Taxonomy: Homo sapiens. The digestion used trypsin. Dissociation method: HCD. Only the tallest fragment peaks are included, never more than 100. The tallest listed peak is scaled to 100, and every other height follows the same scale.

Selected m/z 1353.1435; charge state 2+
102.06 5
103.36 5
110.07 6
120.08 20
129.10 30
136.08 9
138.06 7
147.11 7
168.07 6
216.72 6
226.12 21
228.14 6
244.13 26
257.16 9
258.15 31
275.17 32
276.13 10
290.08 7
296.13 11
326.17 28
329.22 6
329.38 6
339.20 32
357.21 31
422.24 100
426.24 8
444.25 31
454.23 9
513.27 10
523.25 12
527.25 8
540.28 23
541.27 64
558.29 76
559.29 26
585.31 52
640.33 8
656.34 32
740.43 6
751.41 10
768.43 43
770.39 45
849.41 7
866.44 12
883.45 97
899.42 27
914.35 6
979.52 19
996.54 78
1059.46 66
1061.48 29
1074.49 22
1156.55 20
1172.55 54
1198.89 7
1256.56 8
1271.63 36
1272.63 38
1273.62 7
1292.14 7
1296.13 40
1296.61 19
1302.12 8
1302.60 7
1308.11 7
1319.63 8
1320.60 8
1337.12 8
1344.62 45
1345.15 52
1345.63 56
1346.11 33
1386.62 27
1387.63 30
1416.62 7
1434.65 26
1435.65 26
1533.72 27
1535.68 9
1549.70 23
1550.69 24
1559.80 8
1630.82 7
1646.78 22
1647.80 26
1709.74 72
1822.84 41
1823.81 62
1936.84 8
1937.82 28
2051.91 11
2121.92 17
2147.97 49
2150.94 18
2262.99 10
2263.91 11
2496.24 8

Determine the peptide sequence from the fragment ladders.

Precursor record: m/z 1353.1435 | charge 2+ | neutral mass 2704.272 Da.

y ladder from the C-terminus, baseline water + proton = 19.018:
y1 147.11: +128.09 = K
y2 275.17: +128.06 = Q
y3 422.24: +147.07 = F
y4 585.31: +163.07 = Y
y5 656.34: +71.03 = A
y6 770.39: +114.05 = N
y7 899.42: +129.03 = E
y8 1059.46: +160.04 = C(+57.02)
y9 1172.55: +113.09 = L/I
y10 1271.63: +99.08 = V
y? 1709.74: +438.11 = a stretch that the mass alone does not identify
y? 1822.84: +113.10 = L/I
Beyond the last y ion, up to the whole peptide (MH+): 882.44 = a stretch that the mass alone does not identify

b series, reading in from the N-terminus, initial value a proton (1.007):
b2 244.13: +243.12 = perhaps D + K, or R + S (order unknown)
b3 357.21: +113.08 = L/I
b4 444.25: +87.04 = S
b5 558.29: +114.04 = N
b7 768.43: +210.14 = perhaps L/I + P (order unknown)
b8 883.45: +115.02 = D
b9 996.54: +113.09 = L/I
b10 1156.55: +160.01 = C(+57.02)
b11 1319.63: +163.08 = Y
b12 1434.65: +115.02 = D
b13 1533.72: +99.07 = V

These singly charged ions give only part of the sequence: [gap 243.12]LSN[gap 210.14]DLC[Carbamidomethyl]YDVLC[Carbamidomethyl]ENAYFQK. Each L may be isoleucine.

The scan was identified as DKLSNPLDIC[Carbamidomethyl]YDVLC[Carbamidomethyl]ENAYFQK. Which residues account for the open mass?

243.12 Da is DK, whose residues add up to 243.122.
210.14 Da is PL, whose residues add up to 210.137.
The peptide's calculated mass is 2704.251 Da.

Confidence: 0.99
What each peak is:
| m/z | ion |
|---|---|
| 147.11 | y1 |
| 275.17 | y2 |
| 422.24 | y3 |
| 585.31 | y4 |
| 656.34 | y5 |
| 770.39 | y6 |
| 899.42 | y7 |
| 1059.46 | y8 |
| 1172.55 | y9 |
| 1271.63 | y10 |
| 1386.62 | y11 |
| 1549.70 | y12 |
| 1709.74 | y13 |
| 1822.84 | y14 |
| 1937.82 | y15 |
| 2147.97 | y17 |
| 1074.49 | y17++ |
| 244.13 | b2 |
| 357.21 | b3 |
| 444.25 | b4 |
| 558.29 | b5 |
| 768.43 | b7 |
| 883.45 | b8 |
| 996.54 | b9 |
| 1156.55 | b10 |
| 1319.63 | b11 |
| 1434.65 | b12 |
| 1533.72 | b13 |
| 1646.78 | b14 |
| 129.10 | y1-H2O |
| 257.16 | y2-H2O |
| 258.15 | y2-NH3 |
| 226.12 | b2-H2O |
| 339.20 | b3-H2O |
| 426.24 | b4-H2O |
| 540.28 | b5-H2O |
| 541.27 | b5-NH3 |
| 751.41 | b7-NH3 |
| 866.44 | b8-NH3 |
| 979.52 | b9-NH3 |
| 1302.60 | b11-NH3 |
| 329.22 | a3 |
| 740.43 | a7 |
| 1344.62 | parent-NH3++ |
| 276.13 | internal FQ |
| 290.08 | internal C[Carbamidomethyl]E |
| 326.17 | internal PLD |
| 102.06 | imm(E) |
| 120.08 | imm(F) |
| 136.08 | imm(Y) |
| 1272.63 | y10 isotope |
| 1387.63 | y11 isotope |
| 1435.65 | b12 isotope |
| 1550.69 | y12 isotope |
| 1647.80 | b14 isotope |